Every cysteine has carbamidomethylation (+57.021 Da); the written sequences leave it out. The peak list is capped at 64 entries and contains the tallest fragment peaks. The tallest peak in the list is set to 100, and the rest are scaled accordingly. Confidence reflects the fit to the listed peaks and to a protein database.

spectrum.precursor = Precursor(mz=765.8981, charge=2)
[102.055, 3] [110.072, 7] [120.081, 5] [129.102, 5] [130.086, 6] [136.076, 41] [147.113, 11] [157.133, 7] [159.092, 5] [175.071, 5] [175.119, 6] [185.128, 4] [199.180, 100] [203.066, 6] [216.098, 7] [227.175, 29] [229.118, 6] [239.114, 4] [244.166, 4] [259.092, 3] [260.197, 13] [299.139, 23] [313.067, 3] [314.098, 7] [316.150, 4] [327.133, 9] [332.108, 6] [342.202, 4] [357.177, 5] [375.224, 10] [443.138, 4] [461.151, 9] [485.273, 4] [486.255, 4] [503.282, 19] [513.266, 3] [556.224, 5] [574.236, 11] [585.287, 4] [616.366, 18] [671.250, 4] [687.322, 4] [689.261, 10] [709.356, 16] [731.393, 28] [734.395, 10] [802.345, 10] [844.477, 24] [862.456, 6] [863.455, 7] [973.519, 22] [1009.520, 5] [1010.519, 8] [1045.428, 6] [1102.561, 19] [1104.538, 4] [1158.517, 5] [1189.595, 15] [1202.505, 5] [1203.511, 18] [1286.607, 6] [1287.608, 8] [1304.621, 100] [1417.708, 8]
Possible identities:
1. ILN(deam)SEELDIQDLK: 99%
Precursor mass error: -0.5 ppm | Intensity explained: 68% | Taxon: Homo sapiens | Observed mass: 1529.782 Da
Peaks accounted for: 102.055 immonium E, 129.102 y1-H2O, 130.086 y1-NH3, 147.113 y1, 175.071 N(deam)S-CO internal, 199.180 a2, 203.066 N(deam)S internal, 227.175 b2, 229.118 LN(deam) internal, 259.092 EE internal, 260.197 y2, 314.098 N(deam)SE-H2O internal, 316.150 LN(deam)S internal, 332.108 N(deam)SE internal, 342.202 b3, 357.177 DIQ internal, 375.224 y3, 461.151 N(deam)SEE internal, 485.273 y4-H2O, 486.255 y4-NH3, 503.282 y4, 616.366 y5, 687.322 b6, 709.356 y12++, 731.393 y6, 844.477 y7, 973.519 y8, 1102.561 y9, 1189.595 y10, 1286.607 y11-H2O, 1287.608 y11-H2O isotope, 1304.621 y11, 1417.708 y12

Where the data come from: This one is from Homo sapiens. Sample conditions: extract: depleted plasma, basic reversed-phase peptide fraction; fraction: 4. Fragmented by HCD.